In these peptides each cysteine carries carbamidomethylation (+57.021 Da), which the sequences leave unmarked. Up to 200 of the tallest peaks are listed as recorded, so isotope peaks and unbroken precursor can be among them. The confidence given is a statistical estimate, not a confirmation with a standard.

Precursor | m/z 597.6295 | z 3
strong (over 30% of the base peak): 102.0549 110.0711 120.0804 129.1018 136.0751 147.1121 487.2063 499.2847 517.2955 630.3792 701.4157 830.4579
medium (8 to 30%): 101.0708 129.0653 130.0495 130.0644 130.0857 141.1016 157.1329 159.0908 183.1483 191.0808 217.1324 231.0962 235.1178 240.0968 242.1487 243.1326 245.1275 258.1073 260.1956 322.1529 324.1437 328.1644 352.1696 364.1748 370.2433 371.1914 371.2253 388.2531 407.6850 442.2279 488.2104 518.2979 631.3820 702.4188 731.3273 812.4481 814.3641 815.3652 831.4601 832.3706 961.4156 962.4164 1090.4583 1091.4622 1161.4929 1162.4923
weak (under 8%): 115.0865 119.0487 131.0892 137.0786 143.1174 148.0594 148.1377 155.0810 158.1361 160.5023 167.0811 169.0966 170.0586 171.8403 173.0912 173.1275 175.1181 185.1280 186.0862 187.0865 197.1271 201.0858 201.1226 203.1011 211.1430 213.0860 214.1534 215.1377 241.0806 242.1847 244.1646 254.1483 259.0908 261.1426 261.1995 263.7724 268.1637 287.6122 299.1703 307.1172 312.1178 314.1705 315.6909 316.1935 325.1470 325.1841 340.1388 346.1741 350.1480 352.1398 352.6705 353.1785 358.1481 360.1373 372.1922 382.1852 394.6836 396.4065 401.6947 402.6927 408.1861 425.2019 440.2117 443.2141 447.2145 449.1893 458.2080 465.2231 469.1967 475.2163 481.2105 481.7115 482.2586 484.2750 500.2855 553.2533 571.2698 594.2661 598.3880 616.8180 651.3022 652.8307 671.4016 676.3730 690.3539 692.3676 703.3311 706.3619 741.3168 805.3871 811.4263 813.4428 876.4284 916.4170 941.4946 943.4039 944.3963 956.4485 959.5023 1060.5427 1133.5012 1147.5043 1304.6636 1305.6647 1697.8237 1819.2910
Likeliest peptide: YWHPFTEEAIEQIK 0.99
Modified residues: none
Molecular formula: C85H119N19O24
Theoretical neutral mass: 1789.8675 Da
Mass error: -0.5 ppm
Cleavages seen: 11 of 13
Precursor neutral mass: 1789.867 Da
Stretches of unproven order: Y1-W2, P4-F5
Interpreted peaks: 136.0751 = Imm-Y, 487.2063 = b3, 517.2955 = y4, 110.0711 = Imm-H, 630.3792 = y5, 102.0549 = Imm-E, 701.4157 = y6, 147.1121 = y1, 120.0804 = Imm-F, 830.4579 = y7, 129.1018 = y1-H2O, 499.2847 = y4-H2O, 260.1956 = y2, 157.1329 = int AI-CO, 371.1914 = int IEQ, 324.1437 = int WH, 258.1073 = int EQ, 130.0857 = y1-NH3, 159.0908 = Imm-W, 371.2253 = y3-NH3, 217.1324 = int PF-CO, 388.2531 = y3, 488.2104 = b3 13C, 370.2433 = y3-H2O, 731.3273 = b5, 240.0968 = int EQ-H2O, 235.1178 = int HP, 702.4188 = y6 13C, 1090.4583 = b8, 814.3641 = b6-H2O, 631.3820 = y5 13C, 1161.4929 = b9, 961.4156 = b7, 231.0962 = int TE, 407.6850 = b6-H2O++, 518.2979 = y4 13C, 328.1644 = int PFT-H2O, 245.1275 = int PF, 832.3706 = b6, 242.1487 = int QI, 1091.4622 = b8 13C, 962.4164 = b7 13C, 1162.4923 = b9 13C, 831.4601 = y7 13C, 442.2279 = int AIEQ, 101.0708 = Imm-Q, 812.4481 = y7-H2O, 243.1326 = int IE, 815.3652 = b6-H2O 13C, 322.1529 = a2, 943.4039 = b7-H2O, 1304.6636 = y11, 241.0806 = int EE-H2O, 185.1280 = int AI, 475.2163 = int PFTE, 350.1480 = b2, 346.1741 = int PFT, 959.5023 = y8, 481.2105 = b7++, 259.0908 = int EE, 382.1852 = int HPF, 213.0860 = int TE-H2O, 137.0786 = Imm-Y 13C, 201.0858 = int EA, 500.2855 = y4-H2O 13C, 214.1534 = int QI-CO, 314.1705 = int EAI, 215.1377 = int IE-CO, 1060.5427 = y9, 408.1861 = b6-H2O++ 13C, 703.3311 = a5, 484.2750 = int IEQI, 360.1373 = int TEE, 1305.6647 = y11 13C, 372.1922 = int IEQ 13C, 1133.5012 = a9, 353.1785 = int IEQ-H2O, 242.1847 = y2-H2O, 652.8307 = y11++, 481.7115 = b7++ 13C, 261.1995 = y2 13C, 315.6909 = y5++, 131.0892 = y1-NH3 13C, 173.0912 = int EA-CO, 203.1011 = int TE-CO, 941.4946 = y8-H2O, 469.1967 = b3-H2O, 325.1470 = int WH 13C, 158.1361 = int AI-CO 13C, 443.2141 = int EEAI

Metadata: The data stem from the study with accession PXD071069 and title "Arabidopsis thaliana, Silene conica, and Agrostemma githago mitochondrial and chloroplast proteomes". Protein digestion was performed with trypsin. Instrument and fragmentation method: Q Exactive HF, HCD.